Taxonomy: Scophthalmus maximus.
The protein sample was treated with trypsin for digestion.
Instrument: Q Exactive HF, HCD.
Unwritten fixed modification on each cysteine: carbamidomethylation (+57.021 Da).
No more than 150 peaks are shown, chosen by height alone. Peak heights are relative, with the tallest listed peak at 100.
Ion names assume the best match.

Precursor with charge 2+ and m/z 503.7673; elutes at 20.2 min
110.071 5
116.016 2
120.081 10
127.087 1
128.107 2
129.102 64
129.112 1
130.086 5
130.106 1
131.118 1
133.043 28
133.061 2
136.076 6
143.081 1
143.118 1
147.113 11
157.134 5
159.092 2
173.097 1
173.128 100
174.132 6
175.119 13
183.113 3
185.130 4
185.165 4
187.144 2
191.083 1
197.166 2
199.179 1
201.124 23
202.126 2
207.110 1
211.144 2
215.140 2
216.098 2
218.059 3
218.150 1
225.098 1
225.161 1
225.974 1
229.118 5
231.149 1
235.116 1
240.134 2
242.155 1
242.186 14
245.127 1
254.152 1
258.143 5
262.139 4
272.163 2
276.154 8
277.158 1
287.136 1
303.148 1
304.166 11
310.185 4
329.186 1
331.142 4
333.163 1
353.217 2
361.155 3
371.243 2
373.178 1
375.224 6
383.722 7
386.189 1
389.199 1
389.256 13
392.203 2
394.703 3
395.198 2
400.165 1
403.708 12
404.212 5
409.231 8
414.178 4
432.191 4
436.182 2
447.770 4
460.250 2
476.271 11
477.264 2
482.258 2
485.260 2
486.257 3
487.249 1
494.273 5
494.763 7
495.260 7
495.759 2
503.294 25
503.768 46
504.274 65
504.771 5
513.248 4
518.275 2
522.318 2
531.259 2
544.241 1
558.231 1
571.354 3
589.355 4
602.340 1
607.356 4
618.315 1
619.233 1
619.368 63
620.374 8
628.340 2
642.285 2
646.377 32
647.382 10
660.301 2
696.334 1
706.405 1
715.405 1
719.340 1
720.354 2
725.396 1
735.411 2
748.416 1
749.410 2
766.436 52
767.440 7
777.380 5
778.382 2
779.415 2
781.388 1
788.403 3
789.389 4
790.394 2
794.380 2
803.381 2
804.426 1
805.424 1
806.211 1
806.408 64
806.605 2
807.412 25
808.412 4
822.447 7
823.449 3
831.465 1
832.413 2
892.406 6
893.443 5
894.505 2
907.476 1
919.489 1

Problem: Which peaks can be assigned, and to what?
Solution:
y1 +K	147.113
y2 +E	276.154
y3 +V	375.224
y4 +T	476.271
y5 +L	589.355
y6 +G	646.377
y7 +C	806.408
y7²⁺	403.708
y8 +L	919.489
y8²⁺	460.250
b2 +SL	201.124
b3 +C	361.155
b5 +GL	531.259
y1-H2O	129.102
y1-NH3	130.086
y2-H2O	258.143
y7-H2O	788.403
y7-H2O²⁺	394.703
y7-NH3²⁺	395.198
b2-H2O	183.113
b4-H2O	400.165
b5-H2O	513.248
a2	173.128
a3	333.163
prec-H2O²⁺	494.763
prec²⁺	503.768
internal-LT-CO	187.144
internal-LT	215.140
internal-CG	218.059
internal-VE	229.118
internal-GLT-H2O	254.152
internal-GLT	272.163
internal-LCG	331.142
internal-CGLT	432.191
immonium C(cam)	133.043
y1-H2O M+1	130.106
a2 M+1	174.132
b2 M+1	202.126
y2 M+1	277.158
y7²⁺ M+1	404.212
prec-H2O²⁺ M+1	495.260
prec-H2O²⁺ M+2	495.759
y6 M+1	647.382
y7 M+1	807.412
y7 M+2	808.412

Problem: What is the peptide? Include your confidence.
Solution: SLCGLTVEK
Estimated confidence: confident, 99%
Other contenders: none found

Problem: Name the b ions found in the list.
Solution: b2, b3 and b5.